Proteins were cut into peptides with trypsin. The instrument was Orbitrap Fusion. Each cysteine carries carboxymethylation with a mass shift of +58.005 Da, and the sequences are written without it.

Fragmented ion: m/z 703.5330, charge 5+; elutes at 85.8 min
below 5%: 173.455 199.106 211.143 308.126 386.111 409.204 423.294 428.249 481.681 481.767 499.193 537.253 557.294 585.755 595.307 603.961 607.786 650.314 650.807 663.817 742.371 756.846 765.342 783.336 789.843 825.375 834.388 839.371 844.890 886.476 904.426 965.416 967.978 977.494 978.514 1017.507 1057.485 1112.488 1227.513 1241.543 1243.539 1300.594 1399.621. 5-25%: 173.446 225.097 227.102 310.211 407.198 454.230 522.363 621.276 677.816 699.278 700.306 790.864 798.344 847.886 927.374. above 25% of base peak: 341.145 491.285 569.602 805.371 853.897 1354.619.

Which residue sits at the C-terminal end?
K, lysine.

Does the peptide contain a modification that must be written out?
No reportable modification.

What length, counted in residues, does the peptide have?
Number of residues: 31.

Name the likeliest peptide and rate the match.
{"SHCIAEVEKDAIPENLPPLTADFAEDKDVCK": 0.99}

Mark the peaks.
y2 +CK at 308.126 | y3 +V at 407.198 | y5 +KD at 650.314 | y6 +D at 765.342 | y8 +AE at 965.416 | y9 +F at 1112.488 | y10 +D at 1227.513 | y12 2+ +TA at 700.306 | y13 2+ +L at 756.846 | y14 2+ +P at 805.371 | y14 3+ at 537.253 | y15 2+ +P at 853.897 | y15 3+ at 569.602 | b2 +SH at 225.097 | b3 +C at 386.111 | b4 +I at 499.193 | b6 +AE at 699.278 | b7 +V at 798.344 | b8 +E at 927.374 | b10 2+ +KD at 585.755 | b11 +A at 1241.543 | b11 2+ at 621.276 | b12 +I at 1354.619 | b12 2+ at 677.816 | b14 2+ +PE at 790.864 | b15 2+ +N at 847.886 | b16 2+ +L at 904.426 | y15-H2O 2+ at 844.890 | b15-NH3 2+ at 839.371 | internal-PE-CO at 199.106 | internal-IP at 211.143 | internal-PE at 227.102 | internal-PEN at 341.145 | internal-KDAI at 428.249 | internal-IPEN at 454.230 | internal-PPLTAD at 595.307

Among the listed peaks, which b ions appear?
b2, b3, b4, b6, b7, b8, b10, b11, b12, b14, b15 and b16.